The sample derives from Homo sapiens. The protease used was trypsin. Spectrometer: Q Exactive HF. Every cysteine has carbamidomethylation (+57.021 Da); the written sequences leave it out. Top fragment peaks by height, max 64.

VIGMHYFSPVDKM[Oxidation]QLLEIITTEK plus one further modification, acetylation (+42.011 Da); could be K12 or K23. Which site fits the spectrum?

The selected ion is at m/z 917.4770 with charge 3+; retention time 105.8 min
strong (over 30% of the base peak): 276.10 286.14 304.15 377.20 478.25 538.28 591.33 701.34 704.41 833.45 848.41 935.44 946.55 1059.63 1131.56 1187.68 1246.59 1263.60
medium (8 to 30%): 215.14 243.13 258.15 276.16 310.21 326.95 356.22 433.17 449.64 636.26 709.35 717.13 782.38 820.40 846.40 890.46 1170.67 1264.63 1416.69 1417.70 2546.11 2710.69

The location is K12: VIGMHYFSPVDK[Acetyl]M[Oxidation]QLLEIITTEK. Evidence: y4 at 478.25, y7 at 833.45 and y8 at 946.55. Fits K12. Does not fit K23.

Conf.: almost certain
Assignments:
215.14  internal IT
243.13  internal LE
258.15  y2-H2O
276.10  internal M[Oxidation]Q
276.16  y2
286.14  internal DK[Acetyl]
356.22  internal LLE
377.20  y3
433.17  internal DK[Acetyl]M[Oxidation]
478.25  y4
538.28  b5
591.33  y5
701.34  b6
704.41  y6
782.38  b13++
833.45  y7
846.40  b14++
848.41  b7
935.44  b8
946.55  y8
1059.63  y9
1131.56  b10
1170.67  y10-NH3
1187.68  y10
1246.59  b11
1416.69  b12
1417.70  b12 isotope